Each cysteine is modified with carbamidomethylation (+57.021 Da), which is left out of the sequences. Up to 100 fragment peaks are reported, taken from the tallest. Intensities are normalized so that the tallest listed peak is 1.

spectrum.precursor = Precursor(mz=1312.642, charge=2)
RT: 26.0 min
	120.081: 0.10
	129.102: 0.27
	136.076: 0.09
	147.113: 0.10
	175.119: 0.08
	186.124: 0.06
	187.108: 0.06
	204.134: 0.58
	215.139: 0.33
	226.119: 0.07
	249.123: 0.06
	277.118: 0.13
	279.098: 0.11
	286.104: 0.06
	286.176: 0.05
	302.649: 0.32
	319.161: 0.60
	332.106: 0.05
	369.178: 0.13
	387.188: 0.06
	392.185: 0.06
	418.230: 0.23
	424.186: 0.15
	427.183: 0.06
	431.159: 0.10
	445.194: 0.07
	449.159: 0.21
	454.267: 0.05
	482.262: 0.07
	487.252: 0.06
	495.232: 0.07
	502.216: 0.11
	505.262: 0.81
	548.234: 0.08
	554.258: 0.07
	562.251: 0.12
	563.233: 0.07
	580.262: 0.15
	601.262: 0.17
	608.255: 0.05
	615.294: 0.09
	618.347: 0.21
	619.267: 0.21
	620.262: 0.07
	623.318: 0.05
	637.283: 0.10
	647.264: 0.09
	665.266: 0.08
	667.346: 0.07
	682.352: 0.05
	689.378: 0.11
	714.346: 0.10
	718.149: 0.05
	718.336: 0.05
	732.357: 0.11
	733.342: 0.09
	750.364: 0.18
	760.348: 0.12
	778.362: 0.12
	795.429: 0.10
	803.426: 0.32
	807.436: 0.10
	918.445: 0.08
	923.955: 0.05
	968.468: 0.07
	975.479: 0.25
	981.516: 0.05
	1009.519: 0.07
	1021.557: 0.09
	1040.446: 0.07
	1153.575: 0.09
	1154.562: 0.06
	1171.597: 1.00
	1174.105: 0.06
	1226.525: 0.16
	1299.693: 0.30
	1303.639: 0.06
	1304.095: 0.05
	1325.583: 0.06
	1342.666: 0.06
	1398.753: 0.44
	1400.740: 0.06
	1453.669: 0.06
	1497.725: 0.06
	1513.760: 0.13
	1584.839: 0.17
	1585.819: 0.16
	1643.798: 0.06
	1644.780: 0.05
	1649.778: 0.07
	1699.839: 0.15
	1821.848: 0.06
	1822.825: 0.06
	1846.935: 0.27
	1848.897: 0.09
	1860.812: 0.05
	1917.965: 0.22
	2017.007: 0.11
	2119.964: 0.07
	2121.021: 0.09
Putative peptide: unknown
Neutral mass: 2623.269 Da

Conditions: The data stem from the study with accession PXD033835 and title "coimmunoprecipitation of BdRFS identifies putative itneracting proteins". Origin (species): Brachypodium distachyon. Co-IP eluates run briefly on 12.5% SDS-PAGE, excised as single band, reduced, alkylated, in-gel trypsin digested; nanoLC on C18 PepMap 25 cm, 30 min gradient; Q Exactive HF-X top-15 DDA with HCD. The sample: material: leaf; health: healthy; extract: co-immunoprecipitation eluate, in-gel trypsin digest. Proteolysis: trypsin. MS2 fragmentation method: HCD.